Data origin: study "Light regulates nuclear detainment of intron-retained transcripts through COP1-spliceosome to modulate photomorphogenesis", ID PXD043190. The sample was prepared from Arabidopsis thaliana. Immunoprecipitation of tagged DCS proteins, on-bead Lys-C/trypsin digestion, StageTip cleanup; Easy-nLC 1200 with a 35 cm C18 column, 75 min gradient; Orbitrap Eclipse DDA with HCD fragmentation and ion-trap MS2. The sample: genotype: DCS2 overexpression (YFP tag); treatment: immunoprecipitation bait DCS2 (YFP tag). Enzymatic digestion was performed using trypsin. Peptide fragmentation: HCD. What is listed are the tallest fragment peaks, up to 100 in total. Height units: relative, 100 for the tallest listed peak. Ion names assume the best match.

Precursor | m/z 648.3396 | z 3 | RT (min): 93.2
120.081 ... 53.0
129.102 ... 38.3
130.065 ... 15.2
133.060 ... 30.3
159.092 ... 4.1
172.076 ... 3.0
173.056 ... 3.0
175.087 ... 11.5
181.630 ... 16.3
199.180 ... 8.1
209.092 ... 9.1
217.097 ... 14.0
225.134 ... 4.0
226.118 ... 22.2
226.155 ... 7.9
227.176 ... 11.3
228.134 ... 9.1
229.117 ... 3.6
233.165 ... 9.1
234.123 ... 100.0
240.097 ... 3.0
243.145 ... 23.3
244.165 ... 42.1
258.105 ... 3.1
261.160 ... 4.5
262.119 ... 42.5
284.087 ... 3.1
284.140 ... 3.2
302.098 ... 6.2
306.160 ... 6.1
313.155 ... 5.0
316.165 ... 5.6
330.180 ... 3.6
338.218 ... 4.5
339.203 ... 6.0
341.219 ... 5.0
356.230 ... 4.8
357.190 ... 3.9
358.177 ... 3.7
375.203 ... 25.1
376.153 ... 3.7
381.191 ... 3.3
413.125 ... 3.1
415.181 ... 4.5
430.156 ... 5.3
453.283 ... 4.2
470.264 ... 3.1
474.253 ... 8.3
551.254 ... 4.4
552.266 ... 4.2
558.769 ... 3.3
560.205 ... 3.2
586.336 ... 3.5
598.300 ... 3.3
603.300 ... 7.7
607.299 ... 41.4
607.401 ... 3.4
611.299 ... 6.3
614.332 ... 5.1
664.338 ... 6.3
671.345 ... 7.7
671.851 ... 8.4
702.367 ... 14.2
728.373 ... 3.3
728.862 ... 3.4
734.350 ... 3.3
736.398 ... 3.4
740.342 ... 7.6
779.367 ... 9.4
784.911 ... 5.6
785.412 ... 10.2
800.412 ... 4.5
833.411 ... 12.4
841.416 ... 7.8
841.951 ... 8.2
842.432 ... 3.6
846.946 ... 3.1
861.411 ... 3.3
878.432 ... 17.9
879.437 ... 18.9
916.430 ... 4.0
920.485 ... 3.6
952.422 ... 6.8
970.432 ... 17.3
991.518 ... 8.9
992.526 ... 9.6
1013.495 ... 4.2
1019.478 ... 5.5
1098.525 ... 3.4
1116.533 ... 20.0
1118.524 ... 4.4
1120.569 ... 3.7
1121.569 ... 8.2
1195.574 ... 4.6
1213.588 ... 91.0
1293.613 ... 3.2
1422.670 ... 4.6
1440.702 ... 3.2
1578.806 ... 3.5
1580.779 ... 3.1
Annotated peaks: y2 +PK (244.165); y4 +TE (474.253); y5 +E (603.300); y6 +V (702.367); y7 +M (833.411); y8 +W (1019.478); y9 +P (1116.533); y9(2+) (558.769); y10 +P (1213.588); y10(2+) (607.299); y11(2+) +K (671.345); y12(2+) +N (728.373); y13(2+) +L (784.911); b2 +NF (262.119); b3 +I (375.203); y1-H2O (129.102); y2-H2O (226.155); y4-NH3(2+) (229.117); y9-H2O (1098.525); y10-H2O (1195.574); y10-H2O(2+) (598.300); b3-H2O (357.190); b3-NH3 (358.177); b14-H2O(2+) (841.416); a2 (234.123); int(IL-CO) (199.180); int(IL) (227.176); int(LN) (228.134); int(FI-CO) (233.165); int(NK) (243.145); int(FI) (261.160); int(PW) (284.140); int(ILN) (341.219); int(LNK) (356.230); int(PPW) (381.191); int(PWM) (415.181); int(LNKP) (453.283); int(PPWMV) (611.299); int(PPWMVE) (740.342); imm F (120.081); imm W (159.092); y11(2+) iso1 (671.851); y13(2+) iso1 (785.412)
Sequence: NFILNKPPWMVETEPK
Match confidence: 99%
Mods: none | Calculated monoisotopic mass: 1942.0023 Da | Precursor error: -2.7 ppm | Intensity explained: 64% | Cleavages seen: 12 of 15 | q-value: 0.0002 | Neutral mass: 1941.997 Da | Cleavage: one end was not made by the enzyme